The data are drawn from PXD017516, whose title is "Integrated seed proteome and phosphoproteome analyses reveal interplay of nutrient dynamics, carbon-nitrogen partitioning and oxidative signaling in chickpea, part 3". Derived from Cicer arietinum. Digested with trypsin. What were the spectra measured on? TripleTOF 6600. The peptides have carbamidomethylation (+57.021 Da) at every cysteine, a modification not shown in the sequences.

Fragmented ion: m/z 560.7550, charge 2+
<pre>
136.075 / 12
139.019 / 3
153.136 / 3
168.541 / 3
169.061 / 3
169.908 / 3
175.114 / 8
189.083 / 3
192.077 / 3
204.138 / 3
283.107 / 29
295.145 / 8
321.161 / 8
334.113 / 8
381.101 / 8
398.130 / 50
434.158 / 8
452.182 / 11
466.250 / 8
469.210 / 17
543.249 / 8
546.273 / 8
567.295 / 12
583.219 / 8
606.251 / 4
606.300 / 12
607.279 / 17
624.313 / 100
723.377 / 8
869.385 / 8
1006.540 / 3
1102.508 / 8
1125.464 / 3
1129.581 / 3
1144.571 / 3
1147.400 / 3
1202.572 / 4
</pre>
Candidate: (pyro)-QGNDVGTQYR
Posterior probability: 0.99
Modifications: cyclisation to pyroglutamate on the N-terminus
Molecular formula: C46H69N15O18
Calculated monoisotopic mass: 1119.4945 Da
Mass error: +0.8 ppm
Matched intensity: 62%
Backbone bonds with an ion: 5 of 9
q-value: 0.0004
Precursor neutral mass: 1119.495 Da
Order not shown by the fragments: Q1-G2, T7-R10
Interpreted peaks: y5+ (624.313), b4+ (398.130), b3+ (283.107), y5-NH3+ (607.279), imm Y (136.075), y4+ (567.295), y5-H2O+ (606.300), y2-NH3+ (321.161), b4-NH3+ (381.101), y6+ (723.377), b2+ (169.061)